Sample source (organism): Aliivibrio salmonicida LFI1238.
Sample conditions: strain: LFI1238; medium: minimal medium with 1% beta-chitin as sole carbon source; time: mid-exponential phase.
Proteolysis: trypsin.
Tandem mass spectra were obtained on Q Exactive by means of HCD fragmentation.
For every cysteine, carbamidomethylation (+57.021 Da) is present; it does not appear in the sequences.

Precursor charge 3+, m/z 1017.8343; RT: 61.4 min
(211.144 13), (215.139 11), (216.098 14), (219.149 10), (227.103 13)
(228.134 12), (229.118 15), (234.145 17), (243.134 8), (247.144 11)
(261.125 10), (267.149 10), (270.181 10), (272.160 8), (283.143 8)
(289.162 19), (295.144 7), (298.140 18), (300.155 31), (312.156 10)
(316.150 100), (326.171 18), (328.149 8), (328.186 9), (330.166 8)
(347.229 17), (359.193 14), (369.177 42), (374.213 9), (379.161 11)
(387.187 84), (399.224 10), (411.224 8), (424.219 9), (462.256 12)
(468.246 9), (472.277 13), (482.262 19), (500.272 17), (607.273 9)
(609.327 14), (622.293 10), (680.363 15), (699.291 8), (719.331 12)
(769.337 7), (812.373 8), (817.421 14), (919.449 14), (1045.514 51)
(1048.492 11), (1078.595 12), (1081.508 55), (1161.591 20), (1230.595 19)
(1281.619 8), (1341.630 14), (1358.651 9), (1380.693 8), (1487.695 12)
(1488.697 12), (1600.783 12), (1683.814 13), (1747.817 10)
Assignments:
mz,ion
234.145,y2
347.229,y3
462.256,y4
609.327,y5
680.363,y6
817.421,y7
1045.514,y9
1230.595,y11
1358.651,y12
1487.695,y13
1600.783,y14
1747.817,y15
316.150,b3
387.187,b4
500.272,b5
1341.630,y12-NH3
1683.814,y15-CH4SO
298.140,b3-H2O
369.177,b4-H2O
482.262,b5-H2O
359.193,a4
472.277,a5
215.139,int(IT)
216.098,int(TN)
229.118,int(ID)
243.134,int(LE)
261.125,int(M(+15.99)L)
300.155,int(IDA)
312.156,int(DIT-H2O)
328.186,int(IVD)
330.166,int(DIT)
379.161,int(TNY)
399.224,int(DAIV)
699.291,int(PMHAFD)
1488.697,y13 isotope
Hits:
  SIDAIVDITNYVM(+15.99)LEQGQPMHAFDLSK 0.99
Chemical formula: C134H211N33O44S2; Calculated monoisotopic mass: 3050.4729 Da; Precursor error: +2.7 ppm; Cleavages seen: 15 of 26; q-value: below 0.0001; Protein: Phenylalanine--tRNA ligase beta subunit (pheT, B6EN07); Protein positions: 245-271; Organism: Aliivibrio salmonicida; Measured neutral mass: 3050.481 Da; Residues whose order the peaks leave open: S1-D3, V6-V12, G17-Q18, P19-M20, S26-K27